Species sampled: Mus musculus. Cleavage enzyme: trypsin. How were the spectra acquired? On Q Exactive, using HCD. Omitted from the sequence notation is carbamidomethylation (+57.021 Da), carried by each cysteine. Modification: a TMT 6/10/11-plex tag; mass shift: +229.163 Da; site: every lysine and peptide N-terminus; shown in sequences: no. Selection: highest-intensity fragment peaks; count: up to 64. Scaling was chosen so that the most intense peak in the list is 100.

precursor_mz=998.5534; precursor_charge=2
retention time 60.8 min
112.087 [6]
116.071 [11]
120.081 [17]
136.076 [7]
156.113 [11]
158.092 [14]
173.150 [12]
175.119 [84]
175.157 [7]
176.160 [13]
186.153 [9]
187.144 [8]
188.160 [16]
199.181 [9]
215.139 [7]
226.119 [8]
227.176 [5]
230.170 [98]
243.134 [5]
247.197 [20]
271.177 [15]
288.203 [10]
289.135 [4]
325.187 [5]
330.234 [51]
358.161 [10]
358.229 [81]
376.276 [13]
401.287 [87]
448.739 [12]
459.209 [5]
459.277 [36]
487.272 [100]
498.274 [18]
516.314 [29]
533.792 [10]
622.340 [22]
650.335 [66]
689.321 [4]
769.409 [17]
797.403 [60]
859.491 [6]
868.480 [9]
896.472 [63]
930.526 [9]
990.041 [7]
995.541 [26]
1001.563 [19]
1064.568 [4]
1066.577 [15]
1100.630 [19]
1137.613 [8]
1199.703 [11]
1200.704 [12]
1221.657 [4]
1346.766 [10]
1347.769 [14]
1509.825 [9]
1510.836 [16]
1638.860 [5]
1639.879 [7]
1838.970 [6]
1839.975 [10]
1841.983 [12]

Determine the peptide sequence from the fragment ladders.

The precursor at m/z 998.5534, charge 2+, has a neutral mass of 1995.092 Da.

Here is the y series, read from the C-terminus and starting from water plus a proton (19.018):
y1 175.119: +156.101 = R
y2 288.203: +113.084 = L/I
y3 401.287: +113.084 = L/I
y4 516.314: +115.027 = D
y? 859.491: +343.177 = a gap (residues unknown)
y? 930.526: +71.035 = A
y? 1001.563: +71.037 = A
y? 1100.630: +99.067 = V
y? 1199.703: +99.073 = V
y? 1346.766: +147.063 = F
y? 1509.825: +163.059 = Y
y? 1638.860: +129.035 = E
The gap from the last y ion to the whole peptide (MH+) is 357.24, which corresponds to Q with the terminal +229.16

Stepping through the b ions from the N-terminus, beginning from a proton (1.007):
b1 358.229: +357.222 = Q with the terminal +229.16
b2 487.272: +129.043 = E
b3 650.335: +163.063 = Y
b4 797.403: +147.068 = F
b5 896.472: +99.069 = V
b6 995.541: +99.069 = V
b7 1066.577: +71.036 = A
b8 1137.613: +71.036 = A

Partial sequence: QEYFVVAA[343.177]DLLR. Mass does not tell L from I, so L stands for either.

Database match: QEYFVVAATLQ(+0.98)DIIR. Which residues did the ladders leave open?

TLQ(+0.98) accounts for the 343.177 gap (calc. 343.174).
The peptide's calculated mass is 1995.088 Da.

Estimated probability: 95%
Matched peaks:
112.087: Imm-R-NH3
120.081: Imm-F
136.076: Imm-Y
158.092: y1-NH3
175.119: y1
187.144: internal TL-CO
199.181: internal II-CO
215.139: internal TL
227.176: internal II
230.170: intact tag
243.134: internal LQ(+0.98)
271.177: y2-NH3
288.203: y2
330.234: a1
358.161: internal LQ(+0.98)D
358.229: b1
401.287: y3
459.209: internal TLQ(+0.98)D
459.277: a2
487.272: b2
516.314: y4
622.340: a3
650.335: b3
769.409: a4
797.403: b4
859.491: y7
868.480: a5
896.472: b5
930.526: y8
990.041: p-NH3^2
995.541: b6
1001.563: y9
1066.577: b7
1100.630: y10
1137.613: b8
1199.703: y11
1200.704: y11 isotope
1346.766: y12
1347.769: y12 isotope
1509.825: y13
1638.860: y14